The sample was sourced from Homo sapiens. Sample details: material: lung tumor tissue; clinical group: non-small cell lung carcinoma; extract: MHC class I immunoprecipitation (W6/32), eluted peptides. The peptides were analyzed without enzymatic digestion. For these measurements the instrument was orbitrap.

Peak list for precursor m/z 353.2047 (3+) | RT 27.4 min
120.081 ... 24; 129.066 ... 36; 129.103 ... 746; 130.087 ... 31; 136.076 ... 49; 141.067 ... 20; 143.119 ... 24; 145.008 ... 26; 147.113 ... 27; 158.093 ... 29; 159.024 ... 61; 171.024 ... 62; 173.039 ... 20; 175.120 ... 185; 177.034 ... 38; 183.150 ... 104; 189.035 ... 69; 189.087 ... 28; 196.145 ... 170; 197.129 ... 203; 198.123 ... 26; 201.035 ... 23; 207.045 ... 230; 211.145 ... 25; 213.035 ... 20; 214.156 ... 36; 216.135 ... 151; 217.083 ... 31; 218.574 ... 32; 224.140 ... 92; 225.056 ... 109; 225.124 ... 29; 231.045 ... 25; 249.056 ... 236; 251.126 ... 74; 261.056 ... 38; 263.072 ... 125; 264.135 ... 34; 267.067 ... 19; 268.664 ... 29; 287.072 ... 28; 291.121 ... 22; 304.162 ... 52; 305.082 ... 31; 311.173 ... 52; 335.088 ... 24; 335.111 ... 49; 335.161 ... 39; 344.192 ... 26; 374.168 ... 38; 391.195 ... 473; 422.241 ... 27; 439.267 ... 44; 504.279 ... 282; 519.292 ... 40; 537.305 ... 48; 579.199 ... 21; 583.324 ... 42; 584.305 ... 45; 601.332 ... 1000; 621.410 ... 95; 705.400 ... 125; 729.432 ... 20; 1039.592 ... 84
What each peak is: y5 (601.332) | y3 (391.195) | y4 (504.279) | y1 (175.120) | internal SK (216.135) | internal PL-CO (183.150) | b2-H2O (224.140) | y2 (304.162) | b3-H2O (311.173) | b5-NH3 (537.305) | y5-NH3 (584.305) | b4-H2O (439.267) | y5-H2O (583.324) | y3-NH3 (374.168) | a2 (214.156) | internal SE (217.083) | b2-NH3 (225.124) | y1-NH3 (158.093) | b5-H2O++ (268.664) | internal SE-CO (189.087) | internal SK-H2O (198.123) | internal PL (211.145) | y6 (729.432)
Proposed peptide: QLSKPLSER (99%)
Modified residues: none
Chemical formula: C45H80N14O15
Mass error: -0.5 ppm
Intensity explained: 47%
Backbone bonds with an ion: 6 of 8
Protein match: Phosphofurin acidic cluster sorting protein 1 (PACS1, Q6VY07)
Position in protein: 517-525
Residues the ladder does not order: Q1-S3